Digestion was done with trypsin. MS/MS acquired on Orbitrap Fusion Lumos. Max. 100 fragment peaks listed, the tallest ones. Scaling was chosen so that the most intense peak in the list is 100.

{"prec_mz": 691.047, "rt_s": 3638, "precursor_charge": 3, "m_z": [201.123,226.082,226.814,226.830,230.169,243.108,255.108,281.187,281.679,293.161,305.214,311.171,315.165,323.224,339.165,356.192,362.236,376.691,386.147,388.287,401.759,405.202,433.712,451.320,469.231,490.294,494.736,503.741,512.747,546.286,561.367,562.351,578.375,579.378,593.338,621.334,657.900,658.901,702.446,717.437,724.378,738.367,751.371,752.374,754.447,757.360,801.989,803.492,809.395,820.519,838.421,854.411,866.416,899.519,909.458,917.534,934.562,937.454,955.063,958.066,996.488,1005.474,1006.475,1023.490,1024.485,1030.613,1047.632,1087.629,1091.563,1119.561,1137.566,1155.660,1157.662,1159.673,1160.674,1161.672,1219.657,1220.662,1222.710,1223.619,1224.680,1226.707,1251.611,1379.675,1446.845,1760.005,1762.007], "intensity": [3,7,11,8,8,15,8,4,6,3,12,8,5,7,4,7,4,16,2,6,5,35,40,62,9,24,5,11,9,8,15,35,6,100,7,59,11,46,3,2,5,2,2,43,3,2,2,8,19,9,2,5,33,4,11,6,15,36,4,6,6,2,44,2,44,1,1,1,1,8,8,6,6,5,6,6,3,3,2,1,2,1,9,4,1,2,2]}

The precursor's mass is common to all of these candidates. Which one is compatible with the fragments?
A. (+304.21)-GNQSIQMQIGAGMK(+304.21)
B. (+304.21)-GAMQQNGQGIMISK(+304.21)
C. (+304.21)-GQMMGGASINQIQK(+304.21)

(+304.21)-GQMMGGASINQIQK(+304.21), choice C. b and y ions matched in the spectrum: 2 for A, 3 for B and 15 for C.

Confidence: 0.99
Explained peaks: int. SI = 201.123, int. NQ = 243.108, y2-NH3++ = 281.679, whole tag = 305.214, int. SIN = 315.165, int. INQ = 356.192, b1 = 362.236, y1 = 451.320, b2 = 490.294, y2-H2O = 561.367, y2-NH3 = 562.351, y2 = 579.378, a3 = 593.338, b3 = 621.334, a4 = 724.378, b4 = 752.374, y4-NH3 = 803.492, b5 = 809.395, y4 = 820.519, a6 = 838.421, b6 = 866.416, a7 = 909.458, y5-NH3 = 917.534, y5 = 934.562, b7 = 937.454, a8 = 996.488, b8-H2O = 1006.475, b8 = 1024.485, y6-NH3 = 1030.613, b9-H2O = 1119.561, b9 = 1137.566, a10 = 1223.619, b10 = 1251.611, b11 = 1379.675